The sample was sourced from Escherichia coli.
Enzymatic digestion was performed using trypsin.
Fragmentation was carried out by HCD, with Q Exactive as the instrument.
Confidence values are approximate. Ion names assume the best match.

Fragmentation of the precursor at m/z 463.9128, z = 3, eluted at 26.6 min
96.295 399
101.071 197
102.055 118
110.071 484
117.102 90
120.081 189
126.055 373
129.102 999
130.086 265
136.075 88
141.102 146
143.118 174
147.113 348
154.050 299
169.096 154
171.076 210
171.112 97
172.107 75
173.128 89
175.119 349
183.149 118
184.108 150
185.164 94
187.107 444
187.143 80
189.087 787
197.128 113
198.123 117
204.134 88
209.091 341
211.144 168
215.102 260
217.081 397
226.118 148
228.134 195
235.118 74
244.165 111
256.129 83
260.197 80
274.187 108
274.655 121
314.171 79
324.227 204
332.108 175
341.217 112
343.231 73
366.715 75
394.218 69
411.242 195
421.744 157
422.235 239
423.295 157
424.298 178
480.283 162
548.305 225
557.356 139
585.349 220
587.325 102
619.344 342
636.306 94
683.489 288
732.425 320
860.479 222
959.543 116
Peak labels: 101.071: immonium Q; 102.055: immonium E; 110.071: immonium H; 175.119: y1; 189.087: a2; 217.081: b2; 274.187: y2; 274.655: y4++; 314.171: internal-DVV; 332.108: b3; 341.217: internal-VQL; 366.715: y6++; 394.218: y3-NH3; 411.242: y3; 422.235: y7-NH3++; 480.283: y8++; 548.305: y4; 587.325: y10++; 619.344: y5; 732.425: y6; 860.479: y7; 959.543: y8
First choice: SEDVVQLAHHVR, secure
Modified residues: none
Mass error: +0.4 ppm
Share of listed intensity explained: 38%
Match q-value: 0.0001
Protein match: UDP-N-acetylenolpyruvoylglucosamine reductase (murB, Q8X711)
Measured neutral mass: 1388.717 Da
Order taken from the database: S1-E2